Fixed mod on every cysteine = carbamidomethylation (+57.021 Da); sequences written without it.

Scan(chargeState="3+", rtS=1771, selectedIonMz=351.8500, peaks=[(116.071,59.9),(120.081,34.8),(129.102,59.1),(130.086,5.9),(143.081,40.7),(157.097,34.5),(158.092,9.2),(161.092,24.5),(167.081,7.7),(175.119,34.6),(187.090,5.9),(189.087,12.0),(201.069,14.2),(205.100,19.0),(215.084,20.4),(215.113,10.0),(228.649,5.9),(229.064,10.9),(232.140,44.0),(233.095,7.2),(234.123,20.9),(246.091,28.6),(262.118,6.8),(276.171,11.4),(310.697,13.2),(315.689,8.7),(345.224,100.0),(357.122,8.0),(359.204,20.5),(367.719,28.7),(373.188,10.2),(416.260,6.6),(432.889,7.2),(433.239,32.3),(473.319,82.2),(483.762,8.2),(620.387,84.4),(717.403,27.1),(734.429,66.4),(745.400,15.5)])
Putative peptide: STMNFKIGGV (90%)
Modified residues: none | Precursor mass error: -4.1 ppm | Intensity explained: 52% | Bond coverage: 6 of 9 | Species: Homo sapiens
Fragment annotation:
y4: 345.224
y5: 473.319
y6: 620.387
y6^2: 310.697
y7: 734.429
y7^2: 367.719
y8^2: 433.239
y9^2: 483.762
b2: 189.087
y5-NH3^2: 228.649
y7-NH3: 717.403
y7-NH3^2: 359.204
a2: 161.092
imm. F: 120.081

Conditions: Taxonomy: Homo sapiens. Fragmentation = HCD.